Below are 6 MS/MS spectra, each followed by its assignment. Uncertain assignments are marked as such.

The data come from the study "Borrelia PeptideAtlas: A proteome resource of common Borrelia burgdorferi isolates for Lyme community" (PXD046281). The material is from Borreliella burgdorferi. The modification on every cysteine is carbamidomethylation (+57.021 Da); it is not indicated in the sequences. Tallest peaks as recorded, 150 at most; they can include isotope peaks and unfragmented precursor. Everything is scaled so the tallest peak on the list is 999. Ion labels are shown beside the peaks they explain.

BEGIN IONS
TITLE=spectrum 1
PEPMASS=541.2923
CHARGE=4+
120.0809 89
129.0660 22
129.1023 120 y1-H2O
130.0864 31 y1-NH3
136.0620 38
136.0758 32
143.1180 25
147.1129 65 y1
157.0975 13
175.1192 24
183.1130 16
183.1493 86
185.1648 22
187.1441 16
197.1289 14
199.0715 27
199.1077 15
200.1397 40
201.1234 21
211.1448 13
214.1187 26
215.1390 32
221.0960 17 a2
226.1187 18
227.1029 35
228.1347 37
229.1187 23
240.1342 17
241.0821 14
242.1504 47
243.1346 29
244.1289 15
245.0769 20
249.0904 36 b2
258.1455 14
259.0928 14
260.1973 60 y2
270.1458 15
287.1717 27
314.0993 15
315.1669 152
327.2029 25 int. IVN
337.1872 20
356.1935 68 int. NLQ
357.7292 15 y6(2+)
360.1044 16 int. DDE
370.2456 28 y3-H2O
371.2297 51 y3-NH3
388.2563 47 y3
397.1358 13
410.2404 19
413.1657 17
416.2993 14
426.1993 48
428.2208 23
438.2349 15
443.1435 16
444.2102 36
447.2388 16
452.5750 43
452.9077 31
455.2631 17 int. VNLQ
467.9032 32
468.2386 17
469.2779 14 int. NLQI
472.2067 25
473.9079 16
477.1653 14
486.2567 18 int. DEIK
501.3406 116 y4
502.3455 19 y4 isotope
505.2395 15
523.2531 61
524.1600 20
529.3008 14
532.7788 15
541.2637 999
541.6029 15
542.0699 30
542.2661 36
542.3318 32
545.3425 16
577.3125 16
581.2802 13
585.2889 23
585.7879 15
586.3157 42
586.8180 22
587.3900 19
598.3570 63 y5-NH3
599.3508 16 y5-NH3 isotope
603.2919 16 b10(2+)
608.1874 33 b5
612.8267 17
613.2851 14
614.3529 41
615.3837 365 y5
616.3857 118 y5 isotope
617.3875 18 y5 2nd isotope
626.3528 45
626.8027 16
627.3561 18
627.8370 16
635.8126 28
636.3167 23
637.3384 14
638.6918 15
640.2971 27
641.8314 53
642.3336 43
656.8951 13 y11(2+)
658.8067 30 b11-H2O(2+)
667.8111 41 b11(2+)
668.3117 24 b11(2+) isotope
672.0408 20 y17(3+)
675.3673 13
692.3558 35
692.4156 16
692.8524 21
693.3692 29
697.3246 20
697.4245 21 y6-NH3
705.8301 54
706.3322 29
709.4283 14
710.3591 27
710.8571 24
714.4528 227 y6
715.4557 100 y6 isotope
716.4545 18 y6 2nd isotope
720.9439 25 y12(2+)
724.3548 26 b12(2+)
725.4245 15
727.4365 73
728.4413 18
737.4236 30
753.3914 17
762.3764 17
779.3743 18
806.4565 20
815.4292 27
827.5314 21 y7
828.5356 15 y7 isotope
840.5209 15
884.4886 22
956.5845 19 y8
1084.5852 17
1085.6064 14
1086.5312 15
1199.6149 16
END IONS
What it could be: {"M(+15.99)TDDEIKKVEEIVNLQIK isolated at M+1": "near certain"}
Calculated mass: 2160.1348 Da

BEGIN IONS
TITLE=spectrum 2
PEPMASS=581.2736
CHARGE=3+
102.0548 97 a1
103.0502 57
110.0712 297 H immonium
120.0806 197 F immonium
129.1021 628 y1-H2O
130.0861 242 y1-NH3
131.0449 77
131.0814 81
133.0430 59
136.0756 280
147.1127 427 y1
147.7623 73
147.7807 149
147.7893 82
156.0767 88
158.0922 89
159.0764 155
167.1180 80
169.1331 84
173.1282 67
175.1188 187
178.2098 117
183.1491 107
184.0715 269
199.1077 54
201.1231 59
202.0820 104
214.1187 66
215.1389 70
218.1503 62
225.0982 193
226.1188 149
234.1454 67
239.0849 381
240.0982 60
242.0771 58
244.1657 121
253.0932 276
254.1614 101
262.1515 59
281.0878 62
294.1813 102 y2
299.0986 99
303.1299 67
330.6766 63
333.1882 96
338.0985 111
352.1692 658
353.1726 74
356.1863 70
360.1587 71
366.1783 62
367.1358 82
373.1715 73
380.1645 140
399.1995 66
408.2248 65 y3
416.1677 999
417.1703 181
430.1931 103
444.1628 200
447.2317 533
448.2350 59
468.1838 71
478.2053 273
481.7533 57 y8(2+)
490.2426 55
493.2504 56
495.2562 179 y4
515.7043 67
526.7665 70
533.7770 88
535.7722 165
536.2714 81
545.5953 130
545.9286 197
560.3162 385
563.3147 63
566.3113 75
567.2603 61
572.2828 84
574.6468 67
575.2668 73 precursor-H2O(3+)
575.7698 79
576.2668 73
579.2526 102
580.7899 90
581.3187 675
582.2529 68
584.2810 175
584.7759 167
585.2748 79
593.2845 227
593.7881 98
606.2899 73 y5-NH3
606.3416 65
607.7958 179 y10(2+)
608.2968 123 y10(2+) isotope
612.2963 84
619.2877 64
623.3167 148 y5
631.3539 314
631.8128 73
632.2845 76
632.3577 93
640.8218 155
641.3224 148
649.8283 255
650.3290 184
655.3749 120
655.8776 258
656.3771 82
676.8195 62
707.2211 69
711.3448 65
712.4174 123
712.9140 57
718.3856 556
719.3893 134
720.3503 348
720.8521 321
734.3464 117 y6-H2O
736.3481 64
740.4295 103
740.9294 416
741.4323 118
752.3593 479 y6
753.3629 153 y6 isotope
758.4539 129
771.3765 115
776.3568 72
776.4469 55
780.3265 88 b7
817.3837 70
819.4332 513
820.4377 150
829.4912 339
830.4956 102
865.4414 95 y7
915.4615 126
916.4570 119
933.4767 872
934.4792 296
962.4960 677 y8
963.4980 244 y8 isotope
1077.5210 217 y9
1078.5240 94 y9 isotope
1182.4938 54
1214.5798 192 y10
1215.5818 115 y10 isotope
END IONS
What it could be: {"(+42.01)-SATPQ(+0.98)HDPIEQSNFK": "likely", "(+42.01)-SATPQHDPIEQSNFK isolated at M+1": "long shot"}
The extra dalton could be deamidation or an isotope peak.

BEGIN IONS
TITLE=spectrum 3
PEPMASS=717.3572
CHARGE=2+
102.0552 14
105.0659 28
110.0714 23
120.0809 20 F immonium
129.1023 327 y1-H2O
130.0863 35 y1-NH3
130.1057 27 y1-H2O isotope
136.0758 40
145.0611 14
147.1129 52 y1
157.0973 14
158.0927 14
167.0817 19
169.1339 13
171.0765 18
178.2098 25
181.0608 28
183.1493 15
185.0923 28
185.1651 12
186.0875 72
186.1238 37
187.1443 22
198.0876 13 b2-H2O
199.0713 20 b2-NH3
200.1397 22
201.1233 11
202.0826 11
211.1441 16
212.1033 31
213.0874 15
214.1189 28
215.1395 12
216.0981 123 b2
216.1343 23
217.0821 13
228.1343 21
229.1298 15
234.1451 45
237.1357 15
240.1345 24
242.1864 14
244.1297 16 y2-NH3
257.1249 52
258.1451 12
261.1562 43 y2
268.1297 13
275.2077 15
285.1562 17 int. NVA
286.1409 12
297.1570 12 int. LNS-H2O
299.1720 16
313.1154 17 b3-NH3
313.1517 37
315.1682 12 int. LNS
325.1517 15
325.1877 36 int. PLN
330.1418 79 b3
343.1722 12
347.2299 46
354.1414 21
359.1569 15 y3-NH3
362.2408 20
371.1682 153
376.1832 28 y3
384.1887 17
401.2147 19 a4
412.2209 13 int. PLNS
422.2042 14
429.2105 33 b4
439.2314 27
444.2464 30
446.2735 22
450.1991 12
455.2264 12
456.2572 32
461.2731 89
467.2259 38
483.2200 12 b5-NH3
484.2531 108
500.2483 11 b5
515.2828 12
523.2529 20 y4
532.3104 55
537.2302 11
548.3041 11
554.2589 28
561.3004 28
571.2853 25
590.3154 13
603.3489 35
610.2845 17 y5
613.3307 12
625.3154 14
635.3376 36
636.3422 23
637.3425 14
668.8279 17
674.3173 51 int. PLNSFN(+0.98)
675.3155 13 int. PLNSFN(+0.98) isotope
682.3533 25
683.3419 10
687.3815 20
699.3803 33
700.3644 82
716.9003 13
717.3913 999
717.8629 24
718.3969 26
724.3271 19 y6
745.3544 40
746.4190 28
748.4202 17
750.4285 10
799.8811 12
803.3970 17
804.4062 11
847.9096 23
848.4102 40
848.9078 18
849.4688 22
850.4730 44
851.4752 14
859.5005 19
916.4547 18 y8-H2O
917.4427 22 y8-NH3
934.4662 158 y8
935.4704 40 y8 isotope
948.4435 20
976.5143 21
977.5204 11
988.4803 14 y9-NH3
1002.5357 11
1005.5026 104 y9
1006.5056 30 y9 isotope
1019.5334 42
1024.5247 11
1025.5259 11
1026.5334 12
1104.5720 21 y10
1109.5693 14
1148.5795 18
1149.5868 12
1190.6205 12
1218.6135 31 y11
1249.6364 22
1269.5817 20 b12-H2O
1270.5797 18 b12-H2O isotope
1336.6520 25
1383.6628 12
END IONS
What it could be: {"SQNVAPLNSFN(+0.98)NK": "very likely"}
Calculated mass: 1432.6947 Da

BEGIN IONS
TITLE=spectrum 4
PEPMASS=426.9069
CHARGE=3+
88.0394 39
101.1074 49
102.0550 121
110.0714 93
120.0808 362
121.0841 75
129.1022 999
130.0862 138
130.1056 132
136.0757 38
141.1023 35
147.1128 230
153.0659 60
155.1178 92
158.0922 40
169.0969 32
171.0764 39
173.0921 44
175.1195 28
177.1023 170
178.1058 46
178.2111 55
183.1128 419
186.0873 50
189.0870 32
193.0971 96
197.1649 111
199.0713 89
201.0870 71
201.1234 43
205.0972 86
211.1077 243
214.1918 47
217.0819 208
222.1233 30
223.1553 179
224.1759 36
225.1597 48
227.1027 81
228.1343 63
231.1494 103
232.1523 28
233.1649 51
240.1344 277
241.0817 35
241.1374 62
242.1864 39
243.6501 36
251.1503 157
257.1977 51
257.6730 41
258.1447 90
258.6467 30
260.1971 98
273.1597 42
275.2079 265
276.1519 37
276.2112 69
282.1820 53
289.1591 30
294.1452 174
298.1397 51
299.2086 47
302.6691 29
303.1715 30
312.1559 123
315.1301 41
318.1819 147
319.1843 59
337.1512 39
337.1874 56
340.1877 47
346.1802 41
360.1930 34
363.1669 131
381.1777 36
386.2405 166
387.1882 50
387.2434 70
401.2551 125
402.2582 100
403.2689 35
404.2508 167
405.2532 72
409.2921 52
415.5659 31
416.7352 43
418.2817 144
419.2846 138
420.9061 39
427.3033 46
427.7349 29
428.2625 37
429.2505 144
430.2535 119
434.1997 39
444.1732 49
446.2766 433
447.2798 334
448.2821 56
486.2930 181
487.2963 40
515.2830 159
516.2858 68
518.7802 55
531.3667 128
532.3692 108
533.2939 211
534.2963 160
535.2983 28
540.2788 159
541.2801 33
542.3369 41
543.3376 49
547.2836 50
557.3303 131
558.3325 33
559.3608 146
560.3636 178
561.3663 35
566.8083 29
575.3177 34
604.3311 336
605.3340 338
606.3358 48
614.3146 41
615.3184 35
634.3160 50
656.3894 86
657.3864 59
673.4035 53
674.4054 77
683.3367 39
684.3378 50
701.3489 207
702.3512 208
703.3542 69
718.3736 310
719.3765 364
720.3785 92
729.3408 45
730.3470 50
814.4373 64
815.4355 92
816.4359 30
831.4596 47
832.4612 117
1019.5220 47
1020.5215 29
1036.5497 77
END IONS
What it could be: unidentified

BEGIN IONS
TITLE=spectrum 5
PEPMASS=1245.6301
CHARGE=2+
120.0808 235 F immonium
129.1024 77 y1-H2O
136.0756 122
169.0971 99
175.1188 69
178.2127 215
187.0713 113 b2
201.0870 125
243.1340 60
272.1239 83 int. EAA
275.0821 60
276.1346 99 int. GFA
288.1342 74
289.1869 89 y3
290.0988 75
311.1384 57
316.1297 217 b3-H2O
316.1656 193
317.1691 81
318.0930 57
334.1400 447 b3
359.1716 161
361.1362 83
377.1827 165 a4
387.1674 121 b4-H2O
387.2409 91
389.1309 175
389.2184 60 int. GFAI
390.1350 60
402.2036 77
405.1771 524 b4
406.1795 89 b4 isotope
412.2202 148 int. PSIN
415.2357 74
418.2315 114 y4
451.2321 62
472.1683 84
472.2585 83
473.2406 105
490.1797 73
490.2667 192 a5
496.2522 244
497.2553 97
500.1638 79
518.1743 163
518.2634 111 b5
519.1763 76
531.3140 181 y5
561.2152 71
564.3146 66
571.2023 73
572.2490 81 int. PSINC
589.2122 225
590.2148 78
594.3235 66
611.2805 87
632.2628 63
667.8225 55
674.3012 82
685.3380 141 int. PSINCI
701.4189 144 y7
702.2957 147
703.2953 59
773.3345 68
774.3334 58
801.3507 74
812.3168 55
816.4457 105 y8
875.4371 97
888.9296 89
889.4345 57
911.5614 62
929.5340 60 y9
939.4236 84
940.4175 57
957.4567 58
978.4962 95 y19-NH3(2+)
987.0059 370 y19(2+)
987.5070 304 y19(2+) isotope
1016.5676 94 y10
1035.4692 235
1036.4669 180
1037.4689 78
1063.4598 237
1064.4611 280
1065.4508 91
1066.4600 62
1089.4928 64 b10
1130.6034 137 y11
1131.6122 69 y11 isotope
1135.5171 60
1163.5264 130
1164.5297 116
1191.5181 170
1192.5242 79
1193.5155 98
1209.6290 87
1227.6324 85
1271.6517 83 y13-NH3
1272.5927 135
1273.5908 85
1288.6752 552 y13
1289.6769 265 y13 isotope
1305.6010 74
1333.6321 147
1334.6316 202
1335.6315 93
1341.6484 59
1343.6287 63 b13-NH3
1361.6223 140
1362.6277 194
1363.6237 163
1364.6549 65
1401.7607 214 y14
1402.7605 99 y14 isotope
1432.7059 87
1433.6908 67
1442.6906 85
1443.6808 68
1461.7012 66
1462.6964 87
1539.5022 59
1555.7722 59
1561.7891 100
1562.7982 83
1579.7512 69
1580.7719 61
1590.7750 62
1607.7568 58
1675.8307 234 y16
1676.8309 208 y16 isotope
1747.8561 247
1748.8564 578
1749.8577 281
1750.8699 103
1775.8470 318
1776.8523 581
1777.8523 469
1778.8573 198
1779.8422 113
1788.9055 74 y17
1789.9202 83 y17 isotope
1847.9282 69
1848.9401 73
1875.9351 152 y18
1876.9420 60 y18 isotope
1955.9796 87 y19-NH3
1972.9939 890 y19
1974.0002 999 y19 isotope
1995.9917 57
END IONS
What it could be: {"EGFAIPSINCIGTNSIN(+0.98)AVLEAAK": "near certain"}
Calculated mass: 2489.2472 Da

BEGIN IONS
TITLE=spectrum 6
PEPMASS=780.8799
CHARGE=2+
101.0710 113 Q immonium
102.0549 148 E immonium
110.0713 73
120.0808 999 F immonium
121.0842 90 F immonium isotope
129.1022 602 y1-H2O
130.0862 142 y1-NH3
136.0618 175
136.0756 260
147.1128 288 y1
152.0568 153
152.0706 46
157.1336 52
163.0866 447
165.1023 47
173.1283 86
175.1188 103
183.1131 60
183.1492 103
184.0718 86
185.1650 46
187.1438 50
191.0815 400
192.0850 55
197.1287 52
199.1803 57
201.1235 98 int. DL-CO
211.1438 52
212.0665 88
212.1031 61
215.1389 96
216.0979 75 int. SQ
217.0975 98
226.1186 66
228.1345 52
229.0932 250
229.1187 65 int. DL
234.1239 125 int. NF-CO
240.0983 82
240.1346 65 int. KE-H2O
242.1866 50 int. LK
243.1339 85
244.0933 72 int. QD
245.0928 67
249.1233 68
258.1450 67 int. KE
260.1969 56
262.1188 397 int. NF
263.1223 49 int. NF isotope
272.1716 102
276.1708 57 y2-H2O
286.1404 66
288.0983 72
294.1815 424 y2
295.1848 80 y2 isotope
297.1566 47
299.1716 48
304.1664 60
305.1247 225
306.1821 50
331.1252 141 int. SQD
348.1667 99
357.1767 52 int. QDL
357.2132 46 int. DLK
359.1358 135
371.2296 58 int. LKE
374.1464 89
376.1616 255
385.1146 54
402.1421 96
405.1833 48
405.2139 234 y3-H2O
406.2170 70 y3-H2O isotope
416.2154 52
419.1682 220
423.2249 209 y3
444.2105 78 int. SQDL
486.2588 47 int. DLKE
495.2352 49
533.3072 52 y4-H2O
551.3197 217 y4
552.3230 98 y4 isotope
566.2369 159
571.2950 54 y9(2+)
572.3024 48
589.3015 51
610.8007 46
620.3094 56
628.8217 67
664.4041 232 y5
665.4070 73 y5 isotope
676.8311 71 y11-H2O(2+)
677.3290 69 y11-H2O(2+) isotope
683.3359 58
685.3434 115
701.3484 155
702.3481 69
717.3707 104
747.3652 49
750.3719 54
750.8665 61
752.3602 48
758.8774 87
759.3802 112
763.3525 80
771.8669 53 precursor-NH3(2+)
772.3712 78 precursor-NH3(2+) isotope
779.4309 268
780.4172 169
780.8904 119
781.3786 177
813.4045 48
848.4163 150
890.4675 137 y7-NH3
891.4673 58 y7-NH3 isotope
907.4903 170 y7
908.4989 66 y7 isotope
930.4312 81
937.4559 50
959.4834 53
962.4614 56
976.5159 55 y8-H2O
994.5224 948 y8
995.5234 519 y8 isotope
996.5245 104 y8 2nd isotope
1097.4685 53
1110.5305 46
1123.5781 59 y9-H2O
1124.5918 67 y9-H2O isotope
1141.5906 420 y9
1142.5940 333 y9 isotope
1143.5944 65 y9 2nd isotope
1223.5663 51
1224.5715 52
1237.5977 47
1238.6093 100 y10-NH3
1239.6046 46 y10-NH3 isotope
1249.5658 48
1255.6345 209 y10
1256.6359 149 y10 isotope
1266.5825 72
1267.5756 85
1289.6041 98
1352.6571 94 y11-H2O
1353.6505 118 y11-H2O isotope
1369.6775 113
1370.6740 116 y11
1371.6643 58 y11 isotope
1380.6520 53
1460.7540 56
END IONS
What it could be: {"(+42.01)-FN(+0.98)NFSQDLKEFK isolated at M+1": "very likely"}
Calculated mass: 1558.7304 Da